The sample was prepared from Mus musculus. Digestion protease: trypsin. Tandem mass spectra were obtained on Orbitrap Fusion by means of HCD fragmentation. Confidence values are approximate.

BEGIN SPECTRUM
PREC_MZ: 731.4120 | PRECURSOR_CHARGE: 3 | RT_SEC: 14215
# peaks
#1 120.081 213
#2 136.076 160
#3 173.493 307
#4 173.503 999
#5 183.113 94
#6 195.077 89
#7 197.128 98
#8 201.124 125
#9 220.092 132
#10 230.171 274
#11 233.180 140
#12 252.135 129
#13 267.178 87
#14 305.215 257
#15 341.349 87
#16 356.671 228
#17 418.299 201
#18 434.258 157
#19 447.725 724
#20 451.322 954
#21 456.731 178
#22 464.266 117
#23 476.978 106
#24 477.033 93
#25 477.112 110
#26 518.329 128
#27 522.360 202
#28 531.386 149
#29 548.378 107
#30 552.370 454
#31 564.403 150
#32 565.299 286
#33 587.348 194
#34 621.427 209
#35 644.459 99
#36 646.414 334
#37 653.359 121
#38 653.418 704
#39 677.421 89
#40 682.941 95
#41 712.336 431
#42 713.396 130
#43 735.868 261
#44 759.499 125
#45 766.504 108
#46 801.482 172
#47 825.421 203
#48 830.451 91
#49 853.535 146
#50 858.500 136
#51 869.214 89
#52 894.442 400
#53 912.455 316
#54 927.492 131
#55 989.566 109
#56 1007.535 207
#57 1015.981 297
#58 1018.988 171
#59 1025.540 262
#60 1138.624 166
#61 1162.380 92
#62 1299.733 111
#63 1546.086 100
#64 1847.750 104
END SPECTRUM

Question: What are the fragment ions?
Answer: 451.322 y1+; 552.370 y2+; 653.418 y3+; 766.504 y4+; 853.535 y5+; 434.258 b1+; 565.299 b2+; 712.336 b3+; 825.421 b4+; 912.455 b5+; 1025.540 b6+; 1138.624 b7+; 894.442 b5-H2O+; 1007.535 b6-H2O+; 305.215 tag ion

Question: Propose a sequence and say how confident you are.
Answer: (tmtpro)-EMM(ox)LSIINSSITTK(tmtpro), 98%

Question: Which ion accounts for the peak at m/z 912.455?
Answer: The peak at m/z 912.455 is b5+: the first 5 residues (EMMLS), charge 1+.

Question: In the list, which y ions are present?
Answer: y1, y2, y3, y4 and y5.

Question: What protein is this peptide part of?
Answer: T-complex protein 1 subunit gamma (Cct3, P80318), residues 150 to 163.